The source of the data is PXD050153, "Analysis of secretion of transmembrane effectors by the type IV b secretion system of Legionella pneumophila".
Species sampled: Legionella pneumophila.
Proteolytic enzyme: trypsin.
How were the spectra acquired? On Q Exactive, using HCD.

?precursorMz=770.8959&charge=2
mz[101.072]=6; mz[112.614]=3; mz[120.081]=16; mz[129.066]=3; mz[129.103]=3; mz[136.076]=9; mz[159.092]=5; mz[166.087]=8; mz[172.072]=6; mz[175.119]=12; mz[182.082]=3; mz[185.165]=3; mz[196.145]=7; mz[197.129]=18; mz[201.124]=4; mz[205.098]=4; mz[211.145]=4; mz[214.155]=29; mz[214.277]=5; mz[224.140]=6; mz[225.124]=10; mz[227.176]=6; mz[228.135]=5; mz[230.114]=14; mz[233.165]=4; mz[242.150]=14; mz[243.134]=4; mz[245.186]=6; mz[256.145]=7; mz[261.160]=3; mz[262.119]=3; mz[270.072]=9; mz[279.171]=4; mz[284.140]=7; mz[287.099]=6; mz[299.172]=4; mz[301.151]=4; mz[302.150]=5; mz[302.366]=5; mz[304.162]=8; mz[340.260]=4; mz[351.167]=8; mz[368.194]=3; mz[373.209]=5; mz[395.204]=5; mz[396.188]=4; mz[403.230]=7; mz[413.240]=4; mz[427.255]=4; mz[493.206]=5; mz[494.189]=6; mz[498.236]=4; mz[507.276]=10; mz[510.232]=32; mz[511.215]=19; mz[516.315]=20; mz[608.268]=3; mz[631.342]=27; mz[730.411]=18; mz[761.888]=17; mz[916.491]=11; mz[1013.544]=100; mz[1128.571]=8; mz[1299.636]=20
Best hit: QLGNDPWVDLVER
Posterior probability: 99%
Formula: C68H105N19O22 | Theoretical neutral mass: 1539.7682 Da | Matched intensity: 68% | Bond coverage: 11 of 12 | Observed mass: 1539.777 Da
Fragment assignments: a1 (101.072), imm. W (159.092), internal GN (172.072), y1 (175.119), a2 (214.155), b2-H2O (224.140), b2-NH3 (225.124), b2 (242.150), internal PW-CO (256.145), internal PW (284.140), internal GND (287.099), b3 (299.172), y2 (304.162), b4-H2O (395.204), b4-NH3 (396.188), y3 (403.230), internal VDLV (427.255), internal DPWV (498.236), y8^2 (507.276), b5-H2O (510.232), b5-NH3 (511.215), y4 (516.315), b6-NH3 (608.268), y5 (631.342), y6 (730.411), parent-H2O^2 (761.888), y7 (916.491), y8 (1013.544), y9 (1128.571), y11 (1299.636)